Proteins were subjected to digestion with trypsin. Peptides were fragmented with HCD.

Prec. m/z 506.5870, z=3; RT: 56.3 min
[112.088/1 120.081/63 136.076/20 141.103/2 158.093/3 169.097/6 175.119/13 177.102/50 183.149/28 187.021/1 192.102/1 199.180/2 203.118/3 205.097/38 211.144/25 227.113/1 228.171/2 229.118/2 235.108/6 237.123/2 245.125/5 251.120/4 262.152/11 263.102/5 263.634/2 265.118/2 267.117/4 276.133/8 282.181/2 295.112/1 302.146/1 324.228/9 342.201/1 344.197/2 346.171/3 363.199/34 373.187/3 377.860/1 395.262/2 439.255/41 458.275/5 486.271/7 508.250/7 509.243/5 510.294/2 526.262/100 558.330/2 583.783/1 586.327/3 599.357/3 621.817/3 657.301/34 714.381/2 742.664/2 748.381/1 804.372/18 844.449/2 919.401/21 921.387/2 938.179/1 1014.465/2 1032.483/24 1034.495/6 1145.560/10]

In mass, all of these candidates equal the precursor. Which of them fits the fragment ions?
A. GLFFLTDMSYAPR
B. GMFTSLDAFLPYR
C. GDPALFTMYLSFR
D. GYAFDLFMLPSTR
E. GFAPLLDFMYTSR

Candidate E, GFAPLLDFMYTSR.

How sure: very strong, 99%
Matched peaks:
  526.26 y4
  120.08 immonium F
  177.10 a2
  439.26 int. PLLD
  205.10 b2
  657.30 y5
  363.20 y3
  183.15 int. PL-28
  211.14 int. PL
  1032.48 y8
  919.40 y7
  136.08 immonium Y
  804.37 y6
  175.12 y1
  262.15 y2
  1145.56 y9
  324.23 int. PLL
  276.13 b3
  508.25 y4-18
  486.27 b5
  169.10 int. AP
  235.11 int. DF-28
  245.13 y2-17
  458.28 a5
  263.10 int. DF
  267.12 int. MY-28
  158.09 y1-17
  373.19 b4
  586.33 int. PLLDF
  621.82 y10^2
  346.17 y3-17
  599.36 b6
  237.12 int. YT-28
  282.18 int. APL
  714.38 b7
  263.63 y4^2
  229.12 int. LD
  1014.47 y8-18
  141.10 int. AP-28
  265.12 int. YT
  395.26 int. APLL
  342.20 int. LLD
  112.09 immonium R-17
  295.11 int. MY